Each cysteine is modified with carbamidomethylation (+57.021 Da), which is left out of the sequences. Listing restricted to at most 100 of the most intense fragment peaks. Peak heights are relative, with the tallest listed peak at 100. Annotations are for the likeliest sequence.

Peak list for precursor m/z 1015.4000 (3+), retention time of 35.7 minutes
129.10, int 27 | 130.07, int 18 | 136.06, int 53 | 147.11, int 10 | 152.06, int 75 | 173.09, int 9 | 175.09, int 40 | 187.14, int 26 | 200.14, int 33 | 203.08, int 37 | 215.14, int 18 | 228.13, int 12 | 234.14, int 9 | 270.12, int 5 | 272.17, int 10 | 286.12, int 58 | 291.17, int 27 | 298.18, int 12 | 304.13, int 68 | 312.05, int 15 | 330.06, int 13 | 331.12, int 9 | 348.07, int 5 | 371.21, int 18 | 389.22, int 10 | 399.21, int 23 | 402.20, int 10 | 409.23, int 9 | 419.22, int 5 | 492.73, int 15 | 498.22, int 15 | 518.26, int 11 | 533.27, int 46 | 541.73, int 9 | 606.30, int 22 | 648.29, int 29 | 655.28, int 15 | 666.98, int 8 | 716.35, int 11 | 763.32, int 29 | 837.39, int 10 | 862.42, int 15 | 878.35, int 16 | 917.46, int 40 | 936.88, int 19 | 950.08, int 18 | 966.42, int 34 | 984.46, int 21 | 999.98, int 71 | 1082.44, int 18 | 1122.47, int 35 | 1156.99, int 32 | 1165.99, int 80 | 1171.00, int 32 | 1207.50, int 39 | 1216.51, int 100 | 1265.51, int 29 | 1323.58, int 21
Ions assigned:
- 129.10: y(1)-H2O
- 147.11: y(1)
- 175.09: a(2)
- 203.08: b(2)
- 234.14: y(2)
- 286.12: b(3)-H2O
- 291.17: y(3)
- 304.13: b(3)
- 331.12: internal SGGE
- 399.21: b(4)-H2O
- 402.20: y(4)-NH3
- 419.22: y(4)
- 518.26: b(5)
- 533.27: y(5)
- 648.29: y(6)
- 763.32: y(7)
- 878.35: y(8)
- 1265.51: y(23)-H3PO4++
Best hit: MATLTSGGEKPNKDLES(ph)CS(ph)DDDNQGSK [toss-up, 50%]; alternatively MATLTS(ph)GGEKPNKDLES(ph)CSDDDNQGSK [long shot, 35%]; alternatively none of these [long shot, 15%]

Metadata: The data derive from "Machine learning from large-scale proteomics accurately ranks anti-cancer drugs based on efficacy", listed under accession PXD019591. The sample was taken from Homo sapiens. The sample: material: cancer cell line. Protein cleavage by trypsin. Analysis was carried out on Q Exactive Plus.